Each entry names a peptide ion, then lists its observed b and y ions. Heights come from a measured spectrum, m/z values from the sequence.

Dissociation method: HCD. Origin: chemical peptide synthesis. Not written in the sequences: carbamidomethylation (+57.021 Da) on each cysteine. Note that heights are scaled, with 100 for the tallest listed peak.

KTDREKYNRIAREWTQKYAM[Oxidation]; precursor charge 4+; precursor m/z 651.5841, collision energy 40
166.0532;100 (y1)
173.0921;43 (b3^2)
237.0903;36 (y2)
345.1768;5 (b3)
501.2780;4 (b4)
511.2866;5 (b12^3)
554.3008;4 (b13^3)
596.3151;10 (b9^2)
616.3272;3 (b14^3)
630.3206;9 (b5)
650.0098;9 (b15^3)
688.3757;4 (b11^2)
692.6960;26 (b16^3)
735.3943;67 (b17^3)
758.4155;5 (b6)
766.4262;4 (b12^2)
789.7487;6 (b18^3)
813.4278;4 (b19^3)
974.5110;10 (b15^2)
1038.5403;4 (b16^2)

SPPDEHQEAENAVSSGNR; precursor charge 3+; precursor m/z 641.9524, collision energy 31
175.1190;7 (y1)
185.0921;42 (b2)
310.1616;2 (y6^2)
346.1833;6 (y3)
396.1696;5 (b7^2)
397.1718;5 (b4)
433.2154;19 (y4)
460.6909;17 (b8^2)
496.2094;15 (b9^2)
520.2474;100 (y5)
526.2144;8 (b5)
560.7307;17 (b10^2)
617.7522;30 (b11^2)
619.3158;50 (y6)
653.2708;38 (b12^2)
663.2733;8 (b6)
690.3529;23 (y7)
699.8215;8 (y13^2)
702.8049;4 (b13^2)
764.3428;9 (y14^2)
804.3959;24 (y8)
821.8562;4 (y15^2)
870.3826;85 (y16^2)
920.3745;3 (b8)
933.4385;12 (y9)
991.4116;3 (b9)
1004.4756;14 (y10)
1120.4541;6 (b10)
1133.5182;10 (y11)
1261.5768;8 (y12)
1305.5342;5 (b12)

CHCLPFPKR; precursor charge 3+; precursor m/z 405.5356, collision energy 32
175.1190;40 (y1)
200.6370;11 (y3^2)
229.5674;1 (b3^2)
274.1712;1 (y4^2)
286.1094;2 (b4^2)
298.0968;32 (b2)
303.2139;10 (y2)
322.6976;4 (y5^2)
334.6358;2 (b5^2)
379.2396;1 (y6^2)
400.2667;100 (y3)
458.1275;43 (b3)
459.2549;1 (y7^2)
527.7844;1 (y8^2)
547.3351;16 (y4)
571.2115;39 (b4)
644.3879;25 (y5)
668.2643;2 (b5)
757.4719;1 (y6)
815.3327;1 (b6)
917.5026;2 (y7)

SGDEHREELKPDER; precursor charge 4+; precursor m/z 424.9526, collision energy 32
145.0608;16 (b2)
175.1190;14 (y1)
258.6243;37 (y4^2)
260.0877;6 (b3)
296.1591;1 (y7^3)
304.1616;100 (y2)
322.6718;5 (y5^2)
341.6488;2 (b6^2)
379.2138;3 (y6^2)
389.1303;1 (b4)
391.2070;3 (y9^3)
406.1701;3 (b7^2)
419.1885;16 (y3)
426.8740;1 (b11^3)
436.8933;13 (y10^3)
443.7351;1 (y7^2)
465.2163;1 (b12^3)
470.6914;12 (b8^2)
479.9075;12 (y11^3)
508.2564;1 (y8^2)
516.2413;84 (y4)
518.2499;21 (y12^3)
527.2334;3 (b9^2)
537.2570;36 (y13^3)
586.3069;3 (y9^2)
591.2809;1 (b10^2)
644.3362;6 (y5)
654.8364;6 (y10^2)
682.2903;1 (b6)
719.3577;2 (y11^2)
757.4203;2 (y6)
776.8712;1 (y12^2)
886.4629;1 (y7)
940.3755;3 (b8)
1015.5055;1 (y8)
1053.4596;1 (b9)

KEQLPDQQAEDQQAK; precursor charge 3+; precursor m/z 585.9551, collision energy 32
147.1128;46 (y1)
218.1499;27 (y2)
258.1448;18 (b2)
346.2085;15 (y3)
386.2034;18 (b3)
474.2671;18 (y4)
499.2875;82 (b4)
519.7643;16 (b9^2)
589.2940;52 (y5)
711.3672;48 (b6)
718.3366;75 (y6)
789.3737;100 (y7)
839.4258;42 (b7)
917.4323;27 (y8)

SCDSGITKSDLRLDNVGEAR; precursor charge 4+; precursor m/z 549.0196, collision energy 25
175.1190;3 (y1)
246.1561;9 (y2)
248.0699;16 (b2)
363.0969;4 (b3)
375.1987;1 (y3)
432.2201;6 (y4)
491.5987;1 (y13^3)
516.9156;1 (b14^3)
525.2812;6 (y14^3)
571.8174;28 (y10^2)
581.9831;6 (y16^3)
610.9938;23 (y17^3)
620.2344;1 (b6)
629.3309;3 (y11^2)
645.3315;4 (y6)
649.3361;100 (y18^3)
672.8469;13 (y12^2)
702.6796;22 (y19^3)
736.8944;5 (y13^2)
774.8698;2 (b14^2)
787.4183;9 (y14^2)
831.8912;4 (b15^2)
872.4710;2 (y16^2)

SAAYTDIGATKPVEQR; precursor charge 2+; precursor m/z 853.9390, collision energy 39
159.0764;54 (b2)
175.1190;22 (y1)
230.1135;59 (b3)
303.1775;45 (y2)
393.1768;7 (b4)
432.2201;6 (y3)
493.2749;8 (y9^2)
494.2245;2 (b5)
531.2885;4 (y4)
549.8170;3 (y10^2)
607.3304;2 (y11^2)
609.2515;3 (b6)
628.3413;72 (y5)
657.8542;3 (y12^2)
756.4363;18 (y6)
774.9045;2 (y14^2)
857.4839;23 (y7)
928.5211;23 (y8)
985.5425;100 (y9)
1098.6266;42 (y10)
1213.6536;28 (y11)
1314.7012;24 (y12)
1477.7645;5 (y13)
1548.8016;3 (y14)

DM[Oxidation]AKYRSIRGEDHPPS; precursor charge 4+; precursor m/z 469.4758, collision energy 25
106.0499;1 (y1)
203.1026;21 (y2)
263.0696;3 (b2)
300.1554;94 (y3)
334.1067;1 (b3)
437.2143;1 (y4)
441.8873;2 (b11^3)
471.9005;4 (y12^3)
480.2296;56 (b12^3)
514.5988;4 (y13^3)
525.9160;100 (b13^3)
538.2778;30 (y14^3)
558.2668;3 (b14^3)
569.2953;1 (b9^2)
587.2897;3 (y15^3)
590.6178;3 (b15^3)
662.3273;1 (b11^2)
719.8408;38 (b12^2)
788.3702;7 (b13^2)

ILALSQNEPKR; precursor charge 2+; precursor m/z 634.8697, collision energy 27
175.1190;16 (y1)
227.1754;58 (b2)
298.2125;70 (b3)
400.2667;28 (y3)
411.2966;8 (b4)
429.7250;13 (y7^2)
486.2671;30 (y8^2)
521.7856;99 (y9^2)
529.3093;8 (y4)
578.3276;49 (y10^2)
643.3522;18 (y5)
771.4108;23 (y6)
858.4428;95 (y7)
869.4727;8 (b8)
971.5269;45 (y8)
1042.5640;100 (y9)
1155.6481;6 (y10)

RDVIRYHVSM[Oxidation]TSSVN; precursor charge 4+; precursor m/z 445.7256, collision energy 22
133.0608;100 (y1)
232.1292;3 (y2)
320.6981;5 (b5^2)
376.2087;2 (b9^3)
425.2205;7 (b10^3)
458.9031;20 (b11^3)
487.9138;6 (b12^3)
516.9244;6 (b13^3)
520.2934;3 (b8^2)
563.8094;2 (b9^2)
637.3271;5 (b10^2)
687.8510;9 (b11^2)
731.3670;12 (b12^2)
774.8830;38 (b13^2)

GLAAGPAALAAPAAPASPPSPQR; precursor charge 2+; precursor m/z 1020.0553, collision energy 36
171.1128;3 (b2)
175.1190;3 (y1)
242.1499;7 (b3)
313.1870;4 (b4)
370.2085;2 (b5)
400.2303;5 (y3)
467.2613;3 (b6)
487.2623;1 (y4)
538.2984;6 (b7)
584.3151;2 (y5)
609.3355;7 (b8)
681.3679;21 (y6)
722.4196;3 (b9)
768.3999;3 (y7)
793.4567;2 (b10)
839.4370;1 (y8)
864.4938;1 (b11)
936.4897;23 (y9)
1007.5269;5 (y10)
1078.5640;4 (y11)
1175.6167;100 (y12)
1246.6538;35 (y13)
1317.6909;38 (y14)
1430.7750;20 (y15)
1501.8121;8 (y16)
1572.8492;2 (y17)
1669.9020;4 (y18)
1726.9235;3 (y19)

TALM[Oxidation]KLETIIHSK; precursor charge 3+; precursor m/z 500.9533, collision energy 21
147.1128;3 (y1)
173.0921;32 (b2)
234.1448;2 (y2)
286.1761;2 (b3)
349.7134;3 (y6^2)
371.2037;4 (y3)
402.2202;7 (b7^2)
433.2115;2 (b4)
452.7440;5 (b8^2)
484.2878;11 (y4)
509.2861;3 (b9^2)
534.8242;4 (y9^2)
561.3065;2 (b5)
597.3719;5 (y5)
608.3419;16 (y10^2)
634.3575;4 (b11^2)
664.8840;100 (y11^2)
698.4196;10 (y6)
700.4025;16 (y12^2)
803.4332;3 (b7)
827.4622;3 (y7)
904.4808;3 (b8)